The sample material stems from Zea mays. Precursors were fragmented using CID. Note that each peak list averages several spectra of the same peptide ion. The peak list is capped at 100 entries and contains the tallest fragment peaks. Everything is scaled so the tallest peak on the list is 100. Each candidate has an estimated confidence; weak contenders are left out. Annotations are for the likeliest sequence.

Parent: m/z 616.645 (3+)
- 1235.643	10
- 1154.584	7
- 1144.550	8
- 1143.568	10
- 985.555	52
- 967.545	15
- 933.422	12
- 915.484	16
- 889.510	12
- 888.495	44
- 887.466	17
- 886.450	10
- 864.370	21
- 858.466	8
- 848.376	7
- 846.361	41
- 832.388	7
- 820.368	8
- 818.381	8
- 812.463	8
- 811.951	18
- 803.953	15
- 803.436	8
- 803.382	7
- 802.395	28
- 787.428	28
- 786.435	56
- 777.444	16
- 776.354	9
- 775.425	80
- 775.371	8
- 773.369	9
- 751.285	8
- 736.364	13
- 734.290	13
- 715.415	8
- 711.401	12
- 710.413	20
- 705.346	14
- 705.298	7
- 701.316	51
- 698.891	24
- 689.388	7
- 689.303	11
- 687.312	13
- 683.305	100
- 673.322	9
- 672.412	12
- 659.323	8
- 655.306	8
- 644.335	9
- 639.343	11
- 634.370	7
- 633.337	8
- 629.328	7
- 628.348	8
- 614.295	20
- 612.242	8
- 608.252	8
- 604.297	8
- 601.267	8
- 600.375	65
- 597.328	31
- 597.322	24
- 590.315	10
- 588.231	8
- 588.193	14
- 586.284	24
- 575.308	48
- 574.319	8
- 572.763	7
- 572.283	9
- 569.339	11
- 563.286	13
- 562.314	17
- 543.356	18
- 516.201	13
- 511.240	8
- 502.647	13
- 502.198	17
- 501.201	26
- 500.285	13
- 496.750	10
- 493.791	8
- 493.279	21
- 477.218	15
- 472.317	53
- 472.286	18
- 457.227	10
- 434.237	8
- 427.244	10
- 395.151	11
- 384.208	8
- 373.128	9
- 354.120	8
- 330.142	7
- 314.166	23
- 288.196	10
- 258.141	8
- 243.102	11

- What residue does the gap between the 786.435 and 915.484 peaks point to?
  The step is 129.049; glutamate (E) has residue mass 129.043 and matches it.

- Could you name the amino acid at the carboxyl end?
  Arginine, R.

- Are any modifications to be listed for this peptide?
  Yes, list deamidation on N10.

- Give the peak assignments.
  y2 288.196; y4 472.317; y5 543.356; y6 600.375; y8 786.435; y9 915.484; y11 1143.568; y11^2 572.283; y15^2 832.388; b3 314.166; b4 427.244; b5 590.315; b6 705.346; b7 802.395; b8 933.422; y11-18^2 563.286; b6-18 687.312; a5 562.314; EN[Deamidated]AG internal 373.128; y8 iso1 787.428

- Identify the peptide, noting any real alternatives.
  AIELYDPMEN[Deamidated]AGAALIR
Probability: 99%

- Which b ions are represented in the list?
  b3, b4, b5, b6, b7 and b8.

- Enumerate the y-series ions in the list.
  y2, y4, y5, y6, y8, y9, y11 and y15.

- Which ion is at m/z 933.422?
  mz=933.422; ion=b8; description=the first 8 residues (AIELYDPM), charge 1+